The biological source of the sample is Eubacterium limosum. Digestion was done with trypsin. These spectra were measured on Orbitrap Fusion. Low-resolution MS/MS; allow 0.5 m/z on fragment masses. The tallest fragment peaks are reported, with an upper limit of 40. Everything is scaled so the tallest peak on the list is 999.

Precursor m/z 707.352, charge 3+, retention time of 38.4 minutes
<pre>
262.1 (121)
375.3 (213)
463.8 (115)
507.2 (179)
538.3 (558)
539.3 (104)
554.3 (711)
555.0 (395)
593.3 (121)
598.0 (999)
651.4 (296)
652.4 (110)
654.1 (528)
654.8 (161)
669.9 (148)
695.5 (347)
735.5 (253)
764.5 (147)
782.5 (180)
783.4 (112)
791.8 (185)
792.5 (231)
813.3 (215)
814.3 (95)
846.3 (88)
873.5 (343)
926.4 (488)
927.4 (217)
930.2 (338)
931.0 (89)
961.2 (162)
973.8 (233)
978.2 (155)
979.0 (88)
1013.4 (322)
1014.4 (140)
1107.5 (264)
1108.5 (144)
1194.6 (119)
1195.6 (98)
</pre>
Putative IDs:
- AQETYGYLSPDLMLYISR (confidence 99%)
Molecular formula: C96H146N22O30S
Calculated monoisotopic mass: 2119.0296 Da
Explained intensity: 85%
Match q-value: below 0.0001
Neutral mass: 2119.034 Da
Ion assignments: y10++ at 598.0, y9++ at 554.3, y4 at 538.3, y11++ at 654.1, b8 at 926.4, b15++ at 873.5, b16++ at 930.2, b9 at 1013.4, y5 at 651.4, y9 at 1107.5, b13++ at 735.5, b17++ at 973.8, b8 isotope at 927.4, b7 at 813.3, y3 at 375.3, b14++ at 791.8, y6 at 782.5, b9++ at 507.2, y16++ at 961.2, b12++ at 669.9, y13++ or y6-H2O at 764.5, y9 isotope at 1108.5, b9 isotope at 1014.4, y2 at 262.1, b5 at 593.3, y10 at 1194.6, b8++ at 463.8, y6 isotope at 783.4, y5 isotope at 652.4, y4 isotope at 539.3, y10 isotope at 1195.6, b7 isotope at 814.3, y14++ at 846.3